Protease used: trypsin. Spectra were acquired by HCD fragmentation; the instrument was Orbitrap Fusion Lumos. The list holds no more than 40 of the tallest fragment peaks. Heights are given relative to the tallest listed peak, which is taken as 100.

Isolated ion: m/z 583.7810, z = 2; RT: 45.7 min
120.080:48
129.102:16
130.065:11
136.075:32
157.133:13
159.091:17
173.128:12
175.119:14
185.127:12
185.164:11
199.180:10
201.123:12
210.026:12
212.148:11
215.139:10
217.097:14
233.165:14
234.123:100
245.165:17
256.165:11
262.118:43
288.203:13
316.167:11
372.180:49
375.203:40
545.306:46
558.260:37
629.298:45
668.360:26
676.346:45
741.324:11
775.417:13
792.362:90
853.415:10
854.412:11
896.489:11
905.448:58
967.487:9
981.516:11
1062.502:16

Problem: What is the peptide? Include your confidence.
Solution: NFLYAWC(cam)GK(+8)
Estimated confidence: very high, 99%
Lower-ranked matches: none found

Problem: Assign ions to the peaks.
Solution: 212.148 -> y2, 372.180 -> y3, 558.260 -> y4, 629.298 -> y5, 792.362 -> y6, 905.448 -> y7, 262.118 -> b2, 375.203 -> b3, 234.123 -> a2, 120.080 -> immonium F, 136.075 -> immonium Y, 159.091 -> immonium W